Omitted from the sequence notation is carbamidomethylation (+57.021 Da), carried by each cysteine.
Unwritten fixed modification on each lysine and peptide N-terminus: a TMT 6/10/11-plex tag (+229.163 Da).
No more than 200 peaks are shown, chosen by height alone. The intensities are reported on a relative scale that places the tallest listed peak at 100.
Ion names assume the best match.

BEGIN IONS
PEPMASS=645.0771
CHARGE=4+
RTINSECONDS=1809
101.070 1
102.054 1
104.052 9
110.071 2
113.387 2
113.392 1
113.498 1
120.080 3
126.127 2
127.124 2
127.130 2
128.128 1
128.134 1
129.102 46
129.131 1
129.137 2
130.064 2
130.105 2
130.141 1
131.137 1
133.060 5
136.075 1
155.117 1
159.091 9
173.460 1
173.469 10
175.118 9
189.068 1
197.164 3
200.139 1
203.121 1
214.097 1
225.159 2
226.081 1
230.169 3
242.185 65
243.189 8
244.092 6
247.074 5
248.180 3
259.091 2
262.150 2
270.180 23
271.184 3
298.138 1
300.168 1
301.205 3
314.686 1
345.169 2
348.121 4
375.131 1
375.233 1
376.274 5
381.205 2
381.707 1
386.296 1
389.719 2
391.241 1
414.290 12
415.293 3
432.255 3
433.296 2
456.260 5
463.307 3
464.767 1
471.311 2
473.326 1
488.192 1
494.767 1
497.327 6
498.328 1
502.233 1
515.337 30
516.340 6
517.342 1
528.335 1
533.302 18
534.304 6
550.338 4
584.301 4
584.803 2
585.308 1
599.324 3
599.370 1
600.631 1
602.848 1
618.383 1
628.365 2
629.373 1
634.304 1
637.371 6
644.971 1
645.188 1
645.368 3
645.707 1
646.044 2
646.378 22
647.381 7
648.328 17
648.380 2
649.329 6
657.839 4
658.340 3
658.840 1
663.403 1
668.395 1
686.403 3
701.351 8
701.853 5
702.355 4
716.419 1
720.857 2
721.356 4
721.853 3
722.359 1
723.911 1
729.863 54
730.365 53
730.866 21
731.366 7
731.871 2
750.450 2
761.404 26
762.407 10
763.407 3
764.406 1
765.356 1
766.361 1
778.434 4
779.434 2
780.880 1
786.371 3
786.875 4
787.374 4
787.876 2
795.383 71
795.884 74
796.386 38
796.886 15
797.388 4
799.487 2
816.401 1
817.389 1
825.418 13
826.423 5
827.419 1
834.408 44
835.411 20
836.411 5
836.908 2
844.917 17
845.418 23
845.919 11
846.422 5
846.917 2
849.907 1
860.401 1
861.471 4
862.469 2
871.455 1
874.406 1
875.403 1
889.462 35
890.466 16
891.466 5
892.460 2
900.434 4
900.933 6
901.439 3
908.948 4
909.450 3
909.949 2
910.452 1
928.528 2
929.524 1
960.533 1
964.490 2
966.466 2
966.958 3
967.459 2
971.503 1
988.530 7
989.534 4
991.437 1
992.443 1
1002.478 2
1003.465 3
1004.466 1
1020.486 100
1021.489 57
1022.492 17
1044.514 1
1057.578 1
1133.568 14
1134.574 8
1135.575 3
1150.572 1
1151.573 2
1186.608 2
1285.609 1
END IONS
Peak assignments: y1 = 175.12, y3 = 375.23, y5 = 599.32, y5(2+) = 300.17, y7 = 825.42, y9(2+) = 584.30, y10(2+) = 657.84, y11(2+) = 701.35, y12(2+) = 729.86, y13(2+) = 795.38, y14(2+) = 844.92, y15(2+) = 908.95, y16(2+) = 966.47, b1 = 301.21, b2 = 414.29, b3 = 515.34, b5 = 761.40, b6 = 889.46, b7 = 988.53, y8-17 = 964.49, y9-17 = 1150.57, y12-18(2+) = 720.86, y12-17(2+) = 721.36, y13-18(2+) = 786.37, y13-17(2+) = 786.88, y15-17(2+) = 900.43, b3-18 = 497.33, b4-18 = 628.37, b6-18 = 871.46, b7-17 = 971.50, a2 = 386.30, a6 = 861.47, a7 = 960.53, MG internal = 189.07, DQ internal = 244.09, MD internal = 247.07, TMD internal = 348.12, MDQ internal = 375.13, imm Q = 101.07, imm E = 102.05, imm M = 104.05, imm H = 110.07, imm F = 120.08, imm W = 159.09, cleaved tag = 230.17, reporter = 126.13, reporter = 127.12, reporter = 127.13, reporter = 128.13, reporter = 128.13, reporter = 129.13, reporter = 129.14, reporter = 130.14, reporter = 131.14, b2+i = 415.29, b3-18+i = 498.33, b3+i = 516.34, b3+2i = 517.34, y9(2+)+i = 584.80, y9(2+)+2i = 585.31, b4-18+i = 629.37, y10(2+)+i = 658.34, y10(2+)+2i = 658.84, y11(2+)+i = 701.85, y11(2+)+2i = 702.36, y12-17(2+)+i = 721.85, y12-17(2+)+2i = 722.36, y12(2+)+i = 730.37, y12(2+)+2i = 730.87, y12(2+)+3i = 731.37, b5+i = 762.41, b5+2i = 763.41, b5+3i = 764.41, y13-17(2+)+i = 787.37, y13-17(2+)+2i = 787.88, y13(2+)+i = 795.88, y13(2+)+2i = 796.39, y13(2+)+3i = 796.89, y7+i = 826.42, y7+2i = 827.42, y14(2+)+i = 845.42, y14(2+)+2i = 845.92, y14(2+)+3i = 846.42, a6+i = 862.47, b6+i = 890.47, b6+2i = 891.47, y15-17(2+)+i = 900.93, y15-17(2+)+2i = 901.44, y15(2+)+i = 909.45, y15(2+)+2i = 909.95, y15(2+)+3i = 910.45, b7+i = 989.53, y9-17+i = 1151.57
Top candidate: AITMDQVMGSFWRPESHSIR
Match probability: 99%
Mods: only the fixed ones
Formula: C110[13C]4H178N31[15N]O32S2
Share of listed intensity explained: 53%
Bonds covered: 15 of 19
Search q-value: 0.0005
From protein: Probable dipeptidyl-aminopeptidase B (CTHT_0073090, G0SHR4)
Taxon: Chaetomium thermophilum
Residues the ladder does not order: W12-R13, P14-E15, S16-H17, S18-I19

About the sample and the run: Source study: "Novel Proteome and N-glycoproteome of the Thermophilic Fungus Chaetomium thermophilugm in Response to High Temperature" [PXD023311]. The sample material stems from Thermochaetoides thermophila. Sample details: strain: CGMCC 3.17990; material: mycelium; medium: CCM medium; time: 3 days growth; temperature: 30, 50 and 55 °C mixed in one TMT set; fraction: 11. Protein cleavage by trypsin. Tandem mass spectra were obtained on Q Exactive Plus by means of HCD fragmentation.